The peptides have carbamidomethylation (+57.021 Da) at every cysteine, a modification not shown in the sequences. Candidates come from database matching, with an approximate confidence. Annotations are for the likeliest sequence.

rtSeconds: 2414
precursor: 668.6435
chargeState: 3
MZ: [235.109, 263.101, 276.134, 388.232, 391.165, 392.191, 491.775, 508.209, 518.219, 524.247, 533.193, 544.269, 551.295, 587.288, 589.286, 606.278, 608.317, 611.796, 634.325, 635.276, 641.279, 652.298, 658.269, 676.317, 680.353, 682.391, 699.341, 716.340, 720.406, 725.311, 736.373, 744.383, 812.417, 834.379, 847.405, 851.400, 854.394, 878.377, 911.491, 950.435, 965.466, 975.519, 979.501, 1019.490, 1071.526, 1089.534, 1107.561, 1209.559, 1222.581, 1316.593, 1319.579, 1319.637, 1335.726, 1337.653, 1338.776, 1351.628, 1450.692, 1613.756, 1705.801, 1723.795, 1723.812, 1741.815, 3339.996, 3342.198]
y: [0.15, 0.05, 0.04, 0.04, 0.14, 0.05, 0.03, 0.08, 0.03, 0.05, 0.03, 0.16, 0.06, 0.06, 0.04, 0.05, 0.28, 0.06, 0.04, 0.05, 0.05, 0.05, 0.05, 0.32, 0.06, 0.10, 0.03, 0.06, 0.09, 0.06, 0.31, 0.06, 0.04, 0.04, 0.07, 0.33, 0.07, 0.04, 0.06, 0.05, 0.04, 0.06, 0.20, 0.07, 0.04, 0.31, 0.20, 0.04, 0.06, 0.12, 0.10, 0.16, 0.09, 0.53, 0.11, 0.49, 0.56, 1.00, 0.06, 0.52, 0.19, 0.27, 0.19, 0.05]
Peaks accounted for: y3 +NVR at 388.232 | y4 +Y at 551.295 | y5 +G at 608.317 | y6 +Q at 736.373 | y7 +D at 851.400 | y8 +K at 979.501 | y9 +Q at 1107.561 | y10 +D at 1222.581 | y10(2+) at 611.796 | y11 +E at 1351.628 | y11(2+) at 676.317 | y12 +V at 1450.692 | y13 +Y at 1613.756 | y14 +Q at 1741.815 | b2 +DF at 263.101 | b3 +Q at 391.165 | y7-NH3 at 834.379 | y9-H2O at 1089.534 | y14-H2O at 1723.812 | b5-H2O at 635.276 | a2 at 235.109 | int. FQ at 276.134
Leading candidate: DFQYVEDQKDQGYNVR
Assignment confidence: 99%
Chemical formula: C87H126N24O31 | Calculated monoisotopic mass: 2002.9021 Da | Explained intensity: 58% | Backbone bonds with an ion: 12 of 15 | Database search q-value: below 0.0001 | Neutral mass: 2002.909 Da

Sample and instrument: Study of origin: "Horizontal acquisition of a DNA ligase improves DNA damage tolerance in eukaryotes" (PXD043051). The sample was prepared from Adineta vaga. Sample conditions: material: whole animal soluble protein extract. The peptides come from proteins digested with trypsin. The mass spectrometer was timsTOF Pro.